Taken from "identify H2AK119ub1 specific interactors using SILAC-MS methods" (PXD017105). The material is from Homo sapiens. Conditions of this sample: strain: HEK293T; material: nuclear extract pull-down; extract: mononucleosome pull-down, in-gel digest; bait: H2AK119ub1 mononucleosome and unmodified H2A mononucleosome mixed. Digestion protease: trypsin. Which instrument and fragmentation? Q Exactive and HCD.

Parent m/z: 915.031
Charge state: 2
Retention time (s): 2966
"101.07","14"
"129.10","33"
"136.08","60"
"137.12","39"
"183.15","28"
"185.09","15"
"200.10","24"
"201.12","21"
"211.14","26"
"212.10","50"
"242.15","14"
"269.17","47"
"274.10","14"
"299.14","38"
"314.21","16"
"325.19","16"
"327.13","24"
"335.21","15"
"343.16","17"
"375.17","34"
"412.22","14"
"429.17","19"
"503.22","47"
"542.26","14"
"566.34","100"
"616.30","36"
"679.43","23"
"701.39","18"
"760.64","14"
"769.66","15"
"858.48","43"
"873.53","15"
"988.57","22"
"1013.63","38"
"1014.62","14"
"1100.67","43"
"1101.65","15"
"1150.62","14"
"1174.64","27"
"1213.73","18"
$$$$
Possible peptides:
* IPNYQLSPTK[+8.0142]LPSINK[+8.0142] [confident]
Chemical formula: C71[13C]12H137N17[15N]4O24
Calculated monoisotopic mass: 1828.0429 Da
Cleavages seen: 9 of 15
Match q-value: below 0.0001
Taxon: Homo sapiens
Observed mass: 1828.047 Da
Stretches of unproven order: Y4-Q5, P8-K10, P12-I14, N15-K16
Peak assignments: 269.17 (y2), 566.34 (y5), 679.43 (y6), 1013.63 (y9), 1100.67 (y10), 1213.73 (y11), 858.48 (y15++), 211.14 (b2), 325.19 (b3), 616.30 (b5), 1150.62 (b10), 137.12 (y1-H2O), 183.15 (a2), 185.09 (internal SP), 201.12 (internal LS), 212.10 (internal PN), 242.15 (internal QL), 335.21 (internal PTK[+8.0142]), 375.17 (internal PNY), 412.22 (internal PSIN), 503.22 (internal PNYQ), 101.07 (Imm-Q), 136.08 (Imm-Y)